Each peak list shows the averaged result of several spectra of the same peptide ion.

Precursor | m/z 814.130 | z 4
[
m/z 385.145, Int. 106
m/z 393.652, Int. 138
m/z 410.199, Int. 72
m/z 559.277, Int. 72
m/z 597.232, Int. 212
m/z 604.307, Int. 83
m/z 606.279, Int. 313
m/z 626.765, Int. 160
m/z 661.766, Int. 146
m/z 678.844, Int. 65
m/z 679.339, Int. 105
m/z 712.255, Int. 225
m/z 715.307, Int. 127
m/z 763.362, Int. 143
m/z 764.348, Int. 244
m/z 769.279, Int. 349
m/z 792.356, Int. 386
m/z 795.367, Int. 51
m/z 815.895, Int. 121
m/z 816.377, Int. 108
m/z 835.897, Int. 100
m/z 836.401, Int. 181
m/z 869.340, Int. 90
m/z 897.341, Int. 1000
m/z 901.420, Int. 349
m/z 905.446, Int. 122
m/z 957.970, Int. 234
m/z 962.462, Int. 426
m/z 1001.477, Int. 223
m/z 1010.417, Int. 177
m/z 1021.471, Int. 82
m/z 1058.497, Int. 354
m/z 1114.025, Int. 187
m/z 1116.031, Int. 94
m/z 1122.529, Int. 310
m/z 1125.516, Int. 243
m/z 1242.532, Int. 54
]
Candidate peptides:
- HWSDAN[+0.9840]GQLQNSLMQSSHINQLQMEVEK	0.90
Modifications: deamidation on N6
Bond coverage: 11 of 27
Residues the ladder does not order: H1-A5, Q15-L22, Q23-K28
Peak identities: y6 763.362, y14++ 835.897, y15++ 901.420, y16++ 957.970, y17++ 1001.477, y18++ 1058.497, y19++ 1122.529, b5 597.232, b6 712.255, b7 769.279, b7++ 385.145, b8 897.341, b9 1010.417, b11++ 626.765, b14++ 792.356, y19-NH3++ 1114.025, b12-NH3++ 661.766, a8 869.340, y14++ isotope 836.401

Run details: organism=Zea mays. The fragments were produced by CID.